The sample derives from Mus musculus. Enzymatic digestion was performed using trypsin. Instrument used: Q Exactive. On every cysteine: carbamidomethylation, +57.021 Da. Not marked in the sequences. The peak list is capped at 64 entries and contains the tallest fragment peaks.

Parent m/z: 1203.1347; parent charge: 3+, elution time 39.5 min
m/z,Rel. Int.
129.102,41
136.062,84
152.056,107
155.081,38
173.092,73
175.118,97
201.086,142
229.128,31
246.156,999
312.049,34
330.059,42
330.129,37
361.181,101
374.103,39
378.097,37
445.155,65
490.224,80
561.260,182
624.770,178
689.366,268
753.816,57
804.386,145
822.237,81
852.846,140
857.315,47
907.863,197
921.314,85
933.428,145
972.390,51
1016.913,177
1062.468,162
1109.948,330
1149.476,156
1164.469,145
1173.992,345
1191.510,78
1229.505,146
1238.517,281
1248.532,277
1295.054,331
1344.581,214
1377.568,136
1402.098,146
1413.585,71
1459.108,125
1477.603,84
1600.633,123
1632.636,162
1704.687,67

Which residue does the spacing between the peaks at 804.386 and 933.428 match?
With a residue mass of 129.043, glutamate (E) matches the gap of 129.042.

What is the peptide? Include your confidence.
AEEDM(ox)DDVLEKGEAEQS(ph)EEEGEEEDKAEDAR
ID confidence: firm, 99%

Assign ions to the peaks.
y1 +R = 175.118, y2 +A = 246.156, y3 +D = 361.181, y4 +E = 490.224, y5 +A = 561.260, y6 +K = 689.366, y7 +D = 804.386, y8 +E = 933.428, y9 +E = 1062.468, y10 +E = 1191.510, y11 +G = 1248.532, y11++ = 624.770, y12 +E = 1377.568, y13++ +E = 753.816, b2 +AE = 201.086, b3 +E = 330.129, b4 +D = 445.155, b7 +M(ox)DD = 822.237, b8 +V = 921.314, b13 = 1477.603, y2-NH3 = 229.128, y15-H3PO4 = 1704.687, y15-H3PO4++ = 852.846, y18-H3PO4++ = 1016.913, y20-H3PO4++ = 1109.948, y21-H3PO4++ = 1173.992, y22-H3PO4++ = 1238.517, y23-H3PO4++ = 1295.054, y24-H3PO4++ = 1344.581, y25-H3PO4++ = 1402.098, b8-CH4SO = 857.315, b29-H3PO4++ = 1632.636, a2 = 173.092, internal DM(ox)D = 378.097

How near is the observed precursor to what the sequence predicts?
The calculated m/z equals 1203.1352; accordingly, the error equals -0.4 ppm.

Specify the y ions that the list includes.
y1, y2, y3, y4, y5, y6, y7, y8, y9, y10, y11, y12 and y13.